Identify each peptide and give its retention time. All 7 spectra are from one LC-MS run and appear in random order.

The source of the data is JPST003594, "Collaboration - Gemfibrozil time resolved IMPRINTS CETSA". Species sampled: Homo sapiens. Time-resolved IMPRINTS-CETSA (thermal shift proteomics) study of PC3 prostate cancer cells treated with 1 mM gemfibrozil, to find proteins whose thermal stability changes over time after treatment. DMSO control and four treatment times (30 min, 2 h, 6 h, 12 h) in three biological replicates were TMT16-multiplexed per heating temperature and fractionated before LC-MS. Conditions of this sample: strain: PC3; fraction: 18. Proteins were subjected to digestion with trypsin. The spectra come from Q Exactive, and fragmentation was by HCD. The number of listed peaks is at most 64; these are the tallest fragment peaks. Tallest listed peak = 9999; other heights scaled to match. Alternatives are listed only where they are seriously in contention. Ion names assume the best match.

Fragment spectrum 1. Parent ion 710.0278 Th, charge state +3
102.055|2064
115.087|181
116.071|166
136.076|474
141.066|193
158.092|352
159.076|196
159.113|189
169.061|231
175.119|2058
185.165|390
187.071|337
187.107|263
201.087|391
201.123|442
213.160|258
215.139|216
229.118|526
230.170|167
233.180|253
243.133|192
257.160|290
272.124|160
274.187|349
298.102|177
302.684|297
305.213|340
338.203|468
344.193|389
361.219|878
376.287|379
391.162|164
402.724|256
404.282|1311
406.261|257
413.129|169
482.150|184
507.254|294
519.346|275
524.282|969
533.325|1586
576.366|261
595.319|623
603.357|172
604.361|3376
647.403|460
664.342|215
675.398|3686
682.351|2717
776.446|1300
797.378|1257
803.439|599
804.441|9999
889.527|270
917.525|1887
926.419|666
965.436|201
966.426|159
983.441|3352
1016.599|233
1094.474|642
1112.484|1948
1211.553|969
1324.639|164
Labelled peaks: immonium E = 102.055; immonium Y = 136.076; int(SA-H2O) = 141.066; y(1)-NH3 = 158.092; int(SA) = 159.076; int(SV-CO) = 159.113; int(EG-H2O) = 169.061; y(1) = 175.119; int(IV-CO) = 185.165; int(EG) = 187.071; int(SV) = 187.107; int(EA) = 201.087; int(VE-CO) = 201.123; int(IV) = 213.160; int(EI-CO) = 215.139; int(VE) = 229.118; int(EI) = 243.133; y(2)-NH3 = 257.160; int(EAA) = 272.124; y(2) = 274.187; cleaved tag = 305.213; y(3)-NH3 = 344.193; y(3) = 361.219; a(1) = 376.287; b(1) = 404.282; y(4)-NH3 = 507.254; y(4) = 524.282; b(2) = 533.325; a(3) = 576.366; y(5) = 595.319; b(3) = 604.361; a(4) = 647.403; y(6)-H2O = 664.342; b(4) = 675.398; y(6) = 682.351; a(5) = 776.446; y(7) = 797.378; b(5) = 804.441; a(6) = 889.527; b(6) = 917.525; y(8) = 926.419; y(9)-H2O = 965.436; y(9) = 983.441; b(7) = 1016.599; y(10)-H2O = 1094.474; y(10) = 1112.484; y(11) = 1211.553; y(12) = 1324.639
Ranking:
* (tmtpro)-VEAAEIVEGEDSAYSVR 99%
Eluted at 54.6 min

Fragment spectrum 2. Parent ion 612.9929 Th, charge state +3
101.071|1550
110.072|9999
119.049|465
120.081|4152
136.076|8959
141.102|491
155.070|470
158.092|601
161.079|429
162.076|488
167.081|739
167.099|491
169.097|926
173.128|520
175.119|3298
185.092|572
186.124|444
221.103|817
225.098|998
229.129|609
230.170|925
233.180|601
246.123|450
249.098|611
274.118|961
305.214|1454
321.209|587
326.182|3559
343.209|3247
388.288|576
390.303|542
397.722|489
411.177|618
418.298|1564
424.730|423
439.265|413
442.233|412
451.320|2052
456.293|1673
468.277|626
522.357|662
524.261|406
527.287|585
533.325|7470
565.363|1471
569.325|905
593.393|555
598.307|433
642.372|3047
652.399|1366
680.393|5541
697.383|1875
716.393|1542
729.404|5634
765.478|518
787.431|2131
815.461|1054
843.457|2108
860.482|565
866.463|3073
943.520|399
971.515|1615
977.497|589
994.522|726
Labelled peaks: immonium Q = 101.071; immonium H = 110.072; immonium F = 120.081; immonium Y = 136.076; int(PA-CO) = 141.102; y(1)-NH3 = 158.092; int(PA) = 169.097; y(1) = 175.119; int(HS) = 225.098; y(2)-NH3 = 229.129; int(SW-CO) = 246.123; int(SW) = 274.118; cleaved tag = 305.214; y(3)-NH3 = 326.182; y(3) = 343.209; a(1) = 390.303; int(HSW) = 411.177; b(1) = 418.298; y(7)-H2O++ = 424.730; y(4)-NH3 = 439.265; y(4) = 456.293; int(HSWL) = 524.261; b(2) = 533.325; b(7)++ = 598.307; y(5) = 642.372; a(3) = 652.399; b(3) = 680.393; y(6) = 729.404; a(4) = 815.461; b(4) = 843.457; y(7) = 866.463; a(5) = 943.520; b(5) = 971.515; y(8)-NH3 = 977.497; y(8) = 994.522
Ranking:
* (tmtpro)-LDFYQHSWLPAR 99%
Eluted at 56.9 min

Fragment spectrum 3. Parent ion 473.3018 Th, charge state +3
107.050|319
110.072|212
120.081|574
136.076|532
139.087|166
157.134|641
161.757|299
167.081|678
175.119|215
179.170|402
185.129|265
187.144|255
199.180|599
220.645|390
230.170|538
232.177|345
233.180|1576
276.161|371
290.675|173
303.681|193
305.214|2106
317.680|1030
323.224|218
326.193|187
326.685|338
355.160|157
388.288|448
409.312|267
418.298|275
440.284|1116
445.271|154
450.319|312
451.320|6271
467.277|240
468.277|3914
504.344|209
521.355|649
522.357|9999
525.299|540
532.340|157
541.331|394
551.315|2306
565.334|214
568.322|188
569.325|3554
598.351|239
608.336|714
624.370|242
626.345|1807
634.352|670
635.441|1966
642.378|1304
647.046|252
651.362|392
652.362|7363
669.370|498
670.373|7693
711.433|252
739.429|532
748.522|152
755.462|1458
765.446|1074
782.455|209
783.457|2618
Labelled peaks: immonium Y = 136.076; int(IA-CO) = 157.134; int(IA) = 185.129; cleaved tag = 305.214; a(1) = 440.284; y(1) = 451.320; b(1) = 468.277; y(2)-H2O = 504.344; y(2) = 522.357; a(2) = 541.331; b(2)-H2O = 551.315; b(2) = 569.325; y(3) = 635.441; a(3) = 642.378; b(3)-H2O = 652.362; b(3) = 670.373; y(4) = 748.522; a(4) = 755.462; b(4)-H2O = 765.446; b(4) = 783.457
Ranking:
* (tmtpro)-YTTLIAK(tmtpro) 98%
Eluted at 50.8 min

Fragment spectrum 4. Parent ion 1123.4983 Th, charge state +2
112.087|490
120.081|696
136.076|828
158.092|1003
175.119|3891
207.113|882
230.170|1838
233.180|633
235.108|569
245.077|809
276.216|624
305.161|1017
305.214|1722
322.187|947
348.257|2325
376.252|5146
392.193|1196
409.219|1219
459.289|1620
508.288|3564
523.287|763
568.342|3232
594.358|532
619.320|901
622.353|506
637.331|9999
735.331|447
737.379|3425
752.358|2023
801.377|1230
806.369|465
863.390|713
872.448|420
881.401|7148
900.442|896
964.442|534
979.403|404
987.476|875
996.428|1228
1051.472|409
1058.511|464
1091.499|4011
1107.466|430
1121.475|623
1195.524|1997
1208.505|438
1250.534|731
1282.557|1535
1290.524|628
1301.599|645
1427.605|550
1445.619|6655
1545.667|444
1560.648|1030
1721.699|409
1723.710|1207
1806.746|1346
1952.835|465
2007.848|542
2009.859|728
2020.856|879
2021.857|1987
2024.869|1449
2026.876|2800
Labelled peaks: immonium R-NH3 = 112.087; immonium F = 120.081; immonium Y = 136.076; y(1)-NH3 = 158.092; y(1) = 175.119; int(SF-CO) = 207.113; int(SF) = 235.108; int(DE) = 245.077; y(2)-NH3 = 305.161; cleaved tag = 305.214; y(2) = 322.187; a(1) = 348.257; b(1) = 376.252; y(3)-NH3 = 392.193; y(3) = 409.219; b(2)-CH4SO = 459.289; y(4) = 508.288; b(2) = 523.287; y(5)-H2O = 619.320; b(3)-CH4SO = 622.353; y(5) = 637.331; y(6)-NH3 = 735.331; b(4)-CH4SO = 737.379; y(6) = 752.358; b(4) = 801.377; y(7)-H2O = 863.390; y(7) = 881.401; b(5)-CH4SO = 900.442; b(5) = 964.442; y(8)-NH3 = 979.403; b(6)-CH4SO = 987.476; y(8) = 996.428; b(6) = 1051.472; b(7)-CH4SO = 1058.511; precursor-CH4SO++ = 1091.499; y(9)-NH3 = 1107.466; y(10) = 1195.524; y(11) = 1282.557; b(9)-CH4SO = 1301.599; y(12)-H2O = 1427.605; y(12) = 1445.619; b(11)-CH4SO = 1545.667; y(13) = 1560.648; y(14) = 1723.710; y(15)-CH4SO = 1806.746
Ranking:
* (tmtpro)-AM(ox)YDYSAQDEDEVSFR 99%
Eluted at 48.3 min

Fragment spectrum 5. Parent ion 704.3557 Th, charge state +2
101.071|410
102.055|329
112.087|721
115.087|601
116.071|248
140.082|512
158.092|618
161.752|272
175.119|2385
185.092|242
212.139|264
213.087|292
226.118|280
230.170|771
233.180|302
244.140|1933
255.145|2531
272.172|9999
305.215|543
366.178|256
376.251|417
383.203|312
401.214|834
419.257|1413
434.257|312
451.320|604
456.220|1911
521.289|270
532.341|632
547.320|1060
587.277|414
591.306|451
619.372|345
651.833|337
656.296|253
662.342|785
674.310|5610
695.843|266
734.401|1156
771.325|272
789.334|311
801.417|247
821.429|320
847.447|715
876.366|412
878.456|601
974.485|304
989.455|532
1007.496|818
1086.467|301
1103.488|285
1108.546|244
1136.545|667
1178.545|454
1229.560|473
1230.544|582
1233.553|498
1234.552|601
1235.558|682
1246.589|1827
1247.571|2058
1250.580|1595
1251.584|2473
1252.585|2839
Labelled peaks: immonium E = 102.055; immonium R-NH3 = 112.087; y(1)-NH3 = 158.092; y(1) = 175.119; y(2)-NH3 = 255.145; y(2) = 272.172; cleaved tag = 305.215; y(3)-H2O = 383.203; y(3) = 401.214; b(1) = 419.257; b(2) = 532.341; y(5) = 587.277; b(3) = 619.372; y(6)-H2O = 656.296; y(6) = 674.310; precursor-NH3++ = 695.843; b(4) = 734.401; y(7)-H2O = 771.325; y(7) = 789.334; b(5) = 821.429; y(8) = 876.366; b(6) = 878.456; y(9) = 989.455; b(7) = 1007.496; a(8) = 1108.546; b(8) = 1136.545
Ranking:
* (tmtpro)-NLSDSGEEPR 99%
Eluted at 29.9 min

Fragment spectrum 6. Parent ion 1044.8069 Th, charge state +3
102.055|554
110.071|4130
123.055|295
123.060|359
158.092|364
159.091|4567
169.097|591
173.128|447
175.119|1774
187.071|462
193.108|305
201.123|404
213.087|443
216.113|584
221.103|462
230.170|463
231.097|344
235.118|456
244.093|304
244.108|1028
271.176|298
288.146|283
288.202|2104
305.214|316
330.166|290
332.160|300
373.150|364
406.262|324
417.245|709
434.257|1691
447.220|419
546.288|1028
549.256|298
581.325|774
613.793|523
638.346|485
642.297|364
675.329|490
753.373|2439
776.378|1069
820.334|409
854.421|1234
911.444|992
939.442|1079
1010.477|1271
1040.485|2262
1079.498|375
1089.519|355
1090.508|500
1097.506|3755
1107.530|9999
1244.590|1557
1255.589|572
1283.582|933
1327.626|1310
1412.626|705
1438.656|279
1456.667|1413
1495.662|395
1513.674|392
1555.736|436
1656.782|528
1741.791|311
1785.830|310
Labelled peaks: immonium E = 102.055; immonium H = 110.071; y(1)-NH3 = 158.092; immonium W = 159.091; int(PA) = 169.097; int(TV-CO) = 173.128; y(1) = 175.119; int(GE) = 187.071; int(TV) = 201.123; int(ET-H2O) = 213.087; int(GW-CO) = 216.113; int(ET) = 231.097; int(HP) = 235.118; int(GEG) = 244.093; int(GW) = 244.108; y(2)-NH3 = 271.176; y(2) = 288.202; cleaved tag = 305.214; int(ETV) = 330.166; int(PAY) = 332.160; int(EGW) = 373.150; a(1) = 406.262; y(3) = 417.245; b(1) = 434.257; y(4) = 546.288; b(2) = 581.325; y(10)-H2O++ = 613.793; b(3) = 638.346; y(5) = 675.329; b(4) = 753.373; y(6) = 776.378; b(5) = 854.421; b(6) = 911.444; y(7) = 939.442; y(8) = 1010.477; b(7) = 1040.485; b(8)-H2O = 1079.498; y(9)-H2O = 1089.519; y(9)-NH3 = 1090.508; b(8) = 1097.506; y(9) = 1107.530; y(10) = 1244.590; a(9) = 1255.589; b(9) = 1283.582; y(11)-CH4SO = 1327.626; b(10) = 1412.626; y(12)-CH4SO = 1456.667; b(11)-H2O = 1495.662; b(11) = 1513.674; y(13)-CH4SO = 1555.736; y(14)-CH4SO = 1656.782; b(13) = 1741.791; y(15)-CH4SO = 1785.830
Ranking:
* (tmtpro)-EFGDTGEGWETVEM(ox)HPAYTEEELR 99%
Eluted at 54.0 min

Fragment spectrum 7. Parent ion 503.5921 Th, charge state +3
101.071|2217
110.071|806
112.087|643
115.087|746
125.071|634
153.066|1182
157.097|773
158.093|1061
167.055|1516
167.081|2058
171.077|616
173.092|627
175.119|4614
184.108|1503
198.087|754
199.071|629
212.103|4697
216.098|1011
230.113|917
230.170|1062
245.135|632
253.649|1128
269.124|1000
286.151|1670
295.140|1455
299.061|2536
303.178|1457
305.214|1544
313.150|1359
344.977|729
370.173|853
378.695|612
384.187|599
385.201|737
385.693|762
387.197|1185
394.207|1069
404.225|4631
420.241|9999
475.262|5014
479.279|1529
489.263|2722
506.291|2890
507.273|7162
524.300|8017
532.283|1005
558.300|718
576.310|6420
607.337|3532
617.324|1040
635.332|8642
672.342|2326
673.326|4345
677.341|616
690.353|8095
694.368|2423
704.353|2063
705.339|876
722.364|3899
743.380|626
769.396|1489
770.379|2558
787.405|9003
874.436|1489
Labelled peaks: immonium Q = 101.071; immonium R-NH3 = 112.087; y(1)-NH3 = 158.093; int(TA) = 173.092; y(1) = 175.119; int(PN-CO) = 184.108; int(SQ-H2O) = 198.087; int(PN) = 212.103; int(SQ) = 216.098; int(TQ) = 230.113; y(2)-NH3 = 286.151; int(QSP-H2O) = 295.140; y(2) = 303.178; cleaved tag = 305.214; int(QSP) = 313.150; int(PNTA) = 384.187; y(7)-H2O++ = 385.201; y(7)-NH3++ = 385.693; y(3)-NH3 = 387.197; y(7)++ = 394.207; y(3) = 404.225; b(1) = 420.241; y(4) = 475.262; a(2) = 479.279; b(2)-H2O = 489.263; b(2) = 507.273; y(5)-H2O = 558.300; y(5) = 576.310; a(3) = 607.337; b(3)-H2O = 617.324; b(3) = 635.332; y(6)-H2O = 672.342; y(6)-NH3 = 673.326; y(6) = 690.353; a(4) = 694.368; b(4)-H2O = 704.353; b(4)-NH3 = 705.339; b(4) = 722.364; y(7)-H2O = 769.396; y(7)-NH3 = 770.379; y(7) = 787.405; y(8) = 874.436
Ranking:
* (tmtpro)-DSQSPNTATQR 99%
Eluted at 20.5 min